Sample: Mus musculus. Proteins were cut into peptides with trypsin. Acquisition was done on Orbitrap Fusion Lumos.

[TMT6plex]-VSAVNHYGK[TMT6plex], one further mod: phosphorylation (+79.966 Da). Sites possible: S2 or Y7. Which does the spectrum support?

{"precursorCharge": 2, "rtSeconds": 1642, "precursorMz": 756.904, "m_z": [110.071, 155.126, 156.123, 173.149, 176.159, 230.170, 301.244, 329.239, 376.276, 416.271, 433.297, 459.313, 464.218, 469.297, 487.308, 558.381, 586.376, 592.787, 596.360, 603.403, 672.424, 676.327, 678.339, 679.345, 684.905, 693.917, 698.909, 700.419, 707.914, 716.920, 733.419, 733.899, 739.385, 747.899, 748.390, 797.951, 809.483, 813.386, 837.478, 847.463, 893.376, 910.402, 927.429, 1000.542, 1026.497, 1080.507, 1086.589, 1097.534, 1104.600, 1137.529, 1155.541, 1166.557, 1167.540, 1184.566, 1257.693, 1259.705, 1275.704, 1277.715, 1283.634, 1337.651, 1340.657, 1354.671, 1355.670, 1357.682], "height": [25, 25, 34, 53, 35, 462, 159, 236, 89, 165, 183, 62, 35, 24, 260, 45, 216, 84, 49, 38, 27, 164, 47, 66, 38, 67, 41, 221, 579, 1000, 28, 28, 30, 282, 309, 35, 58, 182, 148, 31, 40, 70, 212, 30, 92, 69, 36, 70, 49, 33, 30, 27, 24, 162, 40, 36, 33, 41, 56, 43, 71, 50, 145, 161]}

Site: Y7. Peptide: [TMT6plex]-VSAVNHY[Phospho]GK[TMT6plex]. b3 at 487.308, b4 at 586.376 and b5 at 700.419 will fit Y7 but will not fit S2.

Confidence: 0.99
Identified fragments: y1 376.276, y2 433.297, y3 676.327, y4 813.386, y5 927.429, y5++ 464.218, y6 1026.497, y7 1097.534, y8 1184.566, y8++ 592.787, b1 329.239, b2 416.271, b3 487.308, b4 586.376, b5 700.419, b6 837.478, b7 1080.507, b8 1137.529, y5-NH3 910.402, y8-H2O 1166.557, y8-NH3 1167.540, b3-H2O 469.297, a1 301.244, a3 459.313, a4 558.381, a5 672.424, a6 809.483, parent-H3PO4++ 707.914, parent-H2O++ 747.899, parent-NH3++ 748.390, immonium H 110.071, tag ion 230.170